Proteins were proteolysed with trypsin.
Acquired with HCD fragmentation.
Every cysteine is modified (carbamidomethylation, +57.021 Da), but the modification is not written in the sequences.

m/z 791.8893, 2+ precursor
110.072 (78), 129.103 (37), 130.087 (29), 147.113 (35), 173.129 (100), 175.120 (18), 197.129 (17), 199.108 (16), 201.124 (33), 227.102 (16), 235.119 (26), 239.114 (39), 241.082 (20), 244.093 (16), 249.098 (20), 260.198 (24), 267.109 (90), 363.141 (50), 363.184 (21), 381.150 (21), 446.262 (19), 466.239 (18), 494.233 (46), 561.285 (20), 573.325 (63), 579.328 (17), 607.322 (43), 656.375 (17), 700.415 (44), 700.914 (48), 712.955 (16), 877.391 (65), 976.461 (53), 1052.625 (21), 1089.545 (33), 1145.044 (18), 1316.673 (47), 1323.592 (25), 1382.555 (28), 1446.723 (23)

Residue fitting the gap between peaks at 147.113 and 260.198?
The spacing of 113.085 matches leucine or isoleucine (L/I), whose residue mass is 113.084.

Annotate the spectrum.
147.113 = y1+; 260.198 = y2+; 446.262 = y4+; 561.285 = y5+; 877.391 = y9+; 976.461 = y10+; 1089.545 = y11+; 1316.673 = y13+; 267.109 = b2+; 381.150 = b3+; 494.233 = b4+; 607.322 = b5+; 1323.592 = b13+; 129.103 = y1-H2O+; 130.087 = y1-NH3+; 249.098 = b2-H2O+; 363.141 = b3-H2O+; 239.114 = a2+; 466.239 = a4+; 579.328 = a5+; 244.093 = int EN; 110.072 = H immonium

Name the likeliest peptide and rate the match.
HENLIVSGGDDGELK
Confidence: high